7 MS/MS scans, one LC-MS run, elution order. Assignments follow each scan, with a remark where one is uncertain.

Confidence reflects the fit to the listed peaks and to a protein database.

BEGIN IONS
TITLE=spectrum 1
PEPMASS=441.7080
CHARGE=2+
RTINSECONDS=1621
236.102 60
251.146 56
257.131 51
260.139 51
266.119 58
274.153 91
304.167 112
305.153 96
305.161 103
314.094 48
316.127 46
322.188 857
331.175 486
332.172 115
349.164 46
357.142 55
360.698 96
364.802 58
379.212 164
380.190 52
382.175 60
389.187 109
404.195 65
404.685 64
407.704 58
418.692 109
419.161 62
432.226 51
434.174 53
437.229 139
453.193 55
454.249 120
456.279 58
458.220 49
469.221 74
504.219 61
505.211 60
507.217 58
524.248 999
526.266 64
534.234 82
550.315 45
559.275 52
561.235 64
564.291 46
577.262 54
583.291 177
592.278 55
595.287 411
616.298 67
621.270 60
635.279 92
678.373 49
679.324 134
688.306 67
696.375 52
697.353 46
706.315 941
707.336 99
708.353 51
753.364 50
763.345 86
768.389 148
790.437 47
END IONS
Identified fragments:
322.188: y2
524.248: y4
595.287: y5
561.235: b6
305.161: y2-NH3
507.217: y4-NH3
577.262: y5-H2O
404.195: y7-H2O 2+
404.685: y7-NH3 2+
260.139: a3
357.142: internal-T[Dehydrated]ASD
Putative peptide: GFT[Dehydrated]ASDFR
Certainty: very weak

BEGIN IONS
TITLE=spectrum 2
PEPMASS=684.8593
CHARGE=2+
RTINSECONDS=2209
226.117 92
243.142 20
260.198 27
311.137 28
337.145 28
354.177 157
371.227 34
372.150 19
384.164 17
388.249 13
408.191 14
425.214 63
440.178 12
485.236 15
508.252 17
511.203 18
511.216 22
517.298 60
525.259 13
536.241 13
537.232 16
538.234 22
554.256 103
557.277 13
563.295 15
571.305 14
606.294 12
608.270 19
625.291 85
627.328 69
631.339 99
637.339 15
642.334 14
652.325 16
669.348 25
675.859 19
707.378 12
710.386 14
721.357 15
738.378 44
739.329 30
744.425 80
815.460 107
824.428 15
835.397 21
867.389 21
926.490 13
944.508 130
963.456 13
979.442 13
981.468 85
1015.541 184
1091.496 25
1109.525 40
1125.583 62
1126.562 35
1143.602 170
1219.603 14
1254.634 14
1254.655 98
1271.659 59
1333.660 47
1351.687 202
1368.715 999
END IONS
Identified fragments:
260.198: y2
388.249: y3
517.298: y4
631.339: y5
744.425: y6
815.460: y7
944.508: y8
1015.541: y9
1143.602: y10
1271.659: y11
226.117: b2
354.177: b3
425.214: b4
554.256: b5
625.291: b6
738.378: b7
981.468: b9
1109.525: b10
371.227: y3-NH3
926.490: y8-H2O
1125.583: y10-H2O
1126.562: y10-NH3
563.295: y10-H2O 2+
1254.634: y11-NH3
627.328: y11-H2O 2+
337.145: b3-NH3
408.191: b4-NH3
536.241: b5-H2O
537.232: b5-NH3
608.270: b6-NH3
721.357: b7-NH3
835.397: b8-NH3
963.456: b9-H2O
1091.496: b10-H2O
710.386: a7
675.859: parent-H2O 2+
1368.715: parent
372.150: internal-NEQ
485.236: internal-LNEQ
Putative peptide: PQQAEALNEQLK
Certainty: very strong
Chemical formula: C58H97N17O21
Precursor error: -0.3 ppm
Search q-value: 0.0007

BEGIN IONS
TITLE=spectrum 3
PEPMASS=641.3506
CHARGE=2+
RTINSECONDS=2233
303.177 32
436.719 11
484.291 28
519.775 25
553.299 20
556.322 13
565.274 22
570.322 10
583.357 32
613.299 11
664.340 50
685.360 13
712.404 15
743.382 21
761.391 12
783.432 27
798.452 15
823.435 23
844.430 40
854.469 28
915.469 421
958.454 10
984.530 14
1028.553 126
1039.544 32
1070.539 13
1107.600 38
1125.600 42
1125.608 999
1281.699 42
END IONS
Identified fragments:
303.177: y3
565.274: y5
664.340: y6
761.391: y7
844.430: y8
915.469: y9
1028.553: y10
1125.608: y11
743.382: y7-H2O
1281.699: parent
Putative peptide: GVPIAT[Dehydrated]PVFDGAR
Certainty: strong
Chemical formula: C59H92N16O16
Precursor error: -0.8 ppm
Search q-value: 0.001

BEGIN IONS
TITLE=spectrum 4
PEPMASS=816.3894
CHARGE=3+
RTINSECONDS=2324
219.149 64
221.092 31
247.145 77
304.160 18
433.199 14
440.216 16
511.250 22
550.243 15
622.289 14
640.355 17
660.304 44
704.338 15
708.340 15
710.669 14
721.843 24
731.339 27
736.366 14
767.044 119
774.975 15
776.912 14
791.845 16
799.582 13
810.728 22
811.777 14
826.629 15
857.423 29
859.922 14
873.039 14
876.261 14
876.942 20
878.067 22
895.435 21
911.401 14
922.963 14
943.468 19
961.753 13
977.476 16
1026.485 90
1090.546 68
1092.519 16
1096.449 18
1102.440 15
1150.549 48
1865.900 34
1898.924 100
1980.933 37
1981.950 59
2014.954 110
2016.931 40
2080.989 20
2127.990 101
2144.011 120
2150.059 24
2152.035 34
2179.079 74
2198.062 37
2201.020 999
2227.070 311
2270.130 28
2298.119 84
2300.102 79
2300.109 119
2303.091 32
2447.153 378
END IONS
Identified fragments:
221.092: y2
660.304: y7
731.339: y8
2014.954: y19
2144.011: y20
2201.020: y21
2300.102: y22
1150.549: y22 2+
247.145: b2
304.160: b3
2127.990: b20
2227.070: b21
2298.119: b22
1092.519: y21-NH3 2+
1981.950: b18-H2O
219.149: a2
810.728: parent-NH3 3+
2447.153: parent
440.216: internal-PDAGV
511.250: internal-PDAGVA
Putative peptide: FVGEDGQTIEHEVFKAPDAGVAM
Certainty: strong
Chemical formula: C108H163N27O36S
Precursor error: -0.5 ppm
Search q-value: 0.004

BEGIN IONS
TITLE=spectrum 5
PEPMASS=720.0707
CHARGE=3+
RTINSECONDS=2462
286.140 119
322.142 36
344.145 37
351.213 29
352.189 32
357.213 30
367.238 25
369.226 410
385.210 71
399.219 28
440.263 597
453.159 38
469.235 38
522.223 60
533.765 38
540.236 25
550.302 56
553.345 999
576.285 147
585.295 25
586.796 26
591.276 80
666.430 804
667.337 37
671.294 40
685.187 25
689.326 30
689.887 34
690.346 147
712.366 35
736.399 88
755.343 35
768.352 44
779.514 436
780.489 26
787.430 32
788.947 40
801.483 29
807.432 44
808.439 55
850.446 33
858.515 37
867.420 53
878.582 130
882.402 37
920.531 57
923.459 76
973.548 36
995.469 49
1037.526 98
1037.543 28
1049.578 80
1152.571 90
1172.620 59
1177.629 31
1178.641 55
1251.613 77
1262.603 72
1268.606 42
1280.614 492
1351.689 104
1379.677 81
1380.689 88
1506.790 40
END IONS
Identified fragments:
369.226: y3
440.263: y4
553.345: y5
666.430: y6
779.514: y7
878.582: y8
787.430: y14 2+
286.140: b3
385.210: b4
923.459: b9
576.285: b11 2+
1280.614: b12
1379.677: b13
690.346: b13 2+
351.213: y3-H2O
1262.603: b12-H2O
357.213: a4
1351.689: a13
344.145: internal-DQ[Deamidated]V
1380.689: b13 iso1
Putative peptide: VDAVISHNSIDQ[Deamidated]VILIAPPR
Certainty: weak
Other candidates: VDAVISHN[Deamidated]SIDQVILIAPPR - very weak

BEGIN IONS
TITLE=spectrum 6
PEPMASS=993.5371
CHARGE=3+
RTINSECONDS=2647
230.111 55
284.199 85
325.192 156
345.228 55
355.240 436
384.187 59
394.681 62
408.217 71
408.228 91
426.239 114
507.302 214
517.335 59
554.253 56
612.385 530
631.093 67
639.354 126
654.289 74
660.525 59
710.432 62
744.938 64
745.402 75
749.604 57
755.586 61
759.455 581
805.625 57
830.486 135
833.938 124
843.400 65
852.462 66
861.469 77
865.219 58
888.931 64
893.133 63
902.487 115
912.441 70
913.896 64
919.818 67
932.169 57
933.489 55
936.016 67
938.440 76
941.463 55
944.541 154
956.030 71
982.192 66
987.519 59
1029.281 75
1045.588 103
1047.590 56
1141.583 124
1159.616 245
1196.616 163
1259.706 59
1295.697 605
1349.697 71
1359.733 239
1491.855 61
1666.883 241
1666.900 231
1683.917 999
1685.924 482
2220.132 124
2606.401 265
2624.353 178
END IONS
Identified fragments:
345.228: y3
612.385: y6
759.455: y7
830.486: y8
944.541: y9
1045.588: y10
1159.616: y11
1359.733: y13
1683.917: y16
2624.353: y25
284.199: b3
355.240: b4
1196.616: b12
1295.697: b13
2220.132: b22
1666.883: y16-NH3
833.938: y16-NH3 2+
2606.401: y25-H2O
987.519: parent-H2O 3+
384.187: internal-PGTQ
426.239: internal-PVQT
Putative peptide: AVLAPGTQTEN[Deamidated]LVPVQTVNTNAFPVAGIR
Certainty: weak
Other candidates: AVLAPGTQ[Deamidated]TENLVPVQTVNTNAFPVAGIR - very weak

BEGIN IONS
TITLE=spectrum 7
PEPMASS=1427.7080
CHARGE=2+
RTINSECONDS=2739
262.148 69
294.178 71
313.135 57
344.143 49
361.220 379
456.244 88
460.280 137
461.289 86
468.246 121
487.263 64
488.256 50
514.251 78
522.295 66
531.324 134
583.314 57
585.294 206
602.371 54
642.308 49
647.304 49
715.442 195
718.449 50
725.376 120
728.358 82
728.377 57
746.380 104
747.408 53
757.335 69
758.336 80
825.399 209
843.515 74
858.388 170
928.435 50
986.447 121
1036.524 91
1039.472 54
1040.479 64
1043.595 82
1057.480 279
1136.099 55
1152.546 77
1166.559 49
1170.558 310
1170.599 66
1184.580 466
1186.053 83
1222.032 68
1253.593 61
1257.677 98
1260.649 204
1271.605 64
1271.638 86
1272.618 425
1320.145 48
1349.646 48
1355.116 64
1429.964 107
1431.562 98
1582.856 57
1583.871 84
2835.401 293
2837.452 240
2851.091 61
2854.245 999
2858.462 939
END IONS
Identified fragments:
262.148: y2
361.220: y3
460.280: y4
531.324: y5
602.371: y6
715.442: y7
843.515: y8
1043.595: y10
1257.677: y12
1582.856: y15
1170.599: y23 2+
514.251: b5
585.294: b6
642.308: b7
757.335: b8
858.388: b9
986.447: b10
1057.480: b11
1170.558: b12
1271.605: b13
1039.472: b11-H2O
1152.546: b12-H2O
1253.593: b13-H2O
758.336: b8 iso1
1040.479: b11-H2O iso1
1272.618: b13 iso1
1583.871: y15 iso1
Putative peptide: LAEAEAGDTQALTPEVVDAEQIAAVVSR selected as M+1
Certainty: strong
Chemical formula: C121H201N33O46

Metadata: Sample organism: Caulobacter vibrioides NA1000. The sample: strain: NA1000; material: whole cells. Enzyme: trypsin. What were the spectra measured on? timsTOF Pro.